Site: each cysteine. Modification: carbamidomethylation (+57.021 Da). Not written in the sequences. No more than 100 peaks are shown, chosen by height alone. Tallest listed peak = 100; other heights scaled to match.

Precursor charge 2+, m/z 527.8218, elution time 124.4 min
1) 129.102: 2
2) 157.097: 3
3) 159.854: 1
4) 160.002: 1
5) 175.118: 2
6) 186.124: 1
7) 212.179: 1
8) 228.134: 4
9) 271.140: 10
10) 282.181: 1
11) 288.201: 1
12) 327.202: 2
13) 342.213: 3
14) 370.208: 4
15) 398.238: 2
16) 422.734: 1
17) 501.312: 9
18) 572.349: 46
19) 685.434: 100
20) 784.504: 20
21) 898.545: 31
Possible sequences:
  [Carbamyl]-LNVLANVIR (90%)
Modified residues: carbamylation on the N-terminus | Calculated mass: 1053.6295 Da | Bond coverage: 7 of 8 | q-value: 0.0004 | Stretches of unproven order: N6-V7
Identified fragments:
| m/z | ion |
|---|---|
| 129.102 | a1 |
| 157.097 | b1 |
| 175.118 | y1 |
| 271.140 | b2 |
| 288.201 | y2 |
| 327.202 | internal NVL |
| 342.213 | a3 |
| 370.208 | b3 |
| 398.238 | internal NVLA |
| 501.312 | y4 |
| 572.349 | y5 |
| 685.434 | y6 |
| 784.504 | y7 |
| 898.545 | y8 |

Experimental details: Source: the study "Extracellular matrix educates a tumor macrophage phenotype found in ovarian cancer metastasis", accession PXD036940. Material from Homo sapiens was analysed. Sample details: clinical group: ovarian cancer metastasis; extract: ECM enrichment, urea solubilization, trypsin digest. Cleavage enzyme: trypsin. Mass spectrometer used: Q Exactive.